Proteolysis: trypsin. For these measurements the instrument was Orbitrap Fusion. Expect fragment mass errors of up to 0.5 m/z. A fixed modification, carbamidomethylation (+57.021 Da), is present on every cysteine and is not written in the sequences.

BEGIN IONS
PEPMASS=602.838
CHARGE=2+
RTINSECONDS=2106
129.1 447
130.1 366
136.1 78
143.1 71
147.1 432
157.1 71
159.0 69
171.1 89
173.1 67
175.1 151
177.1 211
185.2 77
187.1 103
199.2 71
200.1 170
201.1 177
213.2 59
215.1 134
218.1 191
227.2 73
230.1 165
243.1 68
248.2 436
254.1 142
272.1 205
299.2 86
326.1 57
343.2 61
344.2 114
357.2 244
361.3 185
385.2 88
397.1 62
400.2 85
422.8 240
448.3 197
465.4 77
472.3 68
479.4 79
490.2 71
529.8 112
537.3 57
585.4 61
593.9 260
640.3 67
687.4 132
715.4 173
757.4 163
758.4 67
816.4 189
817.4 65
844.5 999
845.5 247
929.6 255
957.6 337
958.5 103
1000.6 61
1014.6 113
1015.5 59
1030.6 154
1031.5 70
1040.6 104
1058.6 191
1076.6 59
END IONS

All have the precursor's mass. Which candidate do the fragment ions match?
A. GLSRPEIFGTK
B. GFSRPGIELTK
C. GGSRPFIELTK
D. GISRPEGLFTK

GFSRPGIELTK, listed as B. The counts of b and y ions that match are 8 for A, 14 for B, 11 for C and 8 for D.

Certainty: confident
Assigned peaks: 129.1: y1-H2O | 147.1: y1 | 177.1: a2 | 187.1: b2-H2O | 230.1: y2-H2O | 248.2: y2 | 343.2: y3-H2O | 344.2: y3-NH3 | 361.3: y3 | 422.8: b8++ | 448.3: b4 | 472.3: y4-H2O | 490.2: y4 | 529.8: b10++ | 593.9: precursor-H2O++ | 687.4: a7 | 715.4: b7 | 757.4: y7 | 758.4: y7 iso1 | 816.4: a8 | 844.5: b8 | 845.5: b8 iso1 | 929.6: a9 | 957.6: b9 | 958.5: b9 iso1 | 1000.6: y9 | 1030.6: a10 | 1040.6: b10-H2O | 1058.6: b10